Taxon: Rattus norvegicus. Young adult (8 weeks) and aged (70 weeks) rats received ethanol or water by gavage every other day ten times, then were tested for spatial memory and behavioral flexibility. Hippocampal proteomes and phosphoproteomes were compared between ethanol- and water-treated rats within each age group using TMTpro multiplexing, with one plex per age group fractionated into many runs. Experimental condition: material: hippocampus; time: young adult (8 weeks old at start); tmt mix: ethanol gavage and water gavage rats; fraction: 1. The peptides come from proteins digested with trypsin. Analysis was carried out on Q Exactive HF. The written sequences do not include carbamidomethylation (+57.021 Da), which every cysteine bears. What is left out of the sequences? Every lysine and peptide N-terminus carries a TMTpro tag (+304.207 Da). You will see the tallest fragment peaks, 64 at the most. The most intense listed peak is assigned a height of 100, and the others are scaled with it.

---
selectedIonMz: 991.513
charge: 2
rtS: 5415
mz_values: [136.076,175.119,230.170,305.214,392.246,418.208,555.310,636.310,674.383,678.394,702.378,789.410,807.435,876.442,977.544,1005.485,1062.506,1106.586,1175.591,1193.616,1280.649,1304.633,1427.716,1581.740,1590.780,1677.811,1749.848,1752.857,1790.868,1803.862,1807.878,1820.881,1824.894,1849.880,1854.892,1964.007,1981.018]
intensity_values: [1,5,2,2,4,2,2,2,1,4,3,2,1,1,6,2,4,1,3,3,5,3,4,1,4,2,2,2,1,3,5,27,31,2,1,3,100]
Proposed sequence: SYFSSEGIEYNIIR
Confidence in the match: 0.99
Close rivals: none
Chemical formula: C84[13C]7H137N19[15N]2O28
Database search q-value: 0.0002
Species: Rattus norvegicus
Order not fixed by the main ion series: Y10-N11
Peak labels: 175.119: y1; 678.394: y5; 807.435: y6; 977.544: y8; 1106.586: y9; 1193.616: y10; 1280.649: y11; 1427.716: y12; 1590.780: y13; 392.246: b1; 555.310: b2; 702.378: b3; 789.410: b4; 876.442: b5; 1005.485: b6; 1062.506: b7; 1175.591: b8; 1304.633: b9; 1581.740: b11; 1677.811: b12-NH3; 1790.868: b13-NH3; 674.383: a3; 136.076: Y immonium; 305.214: tag ion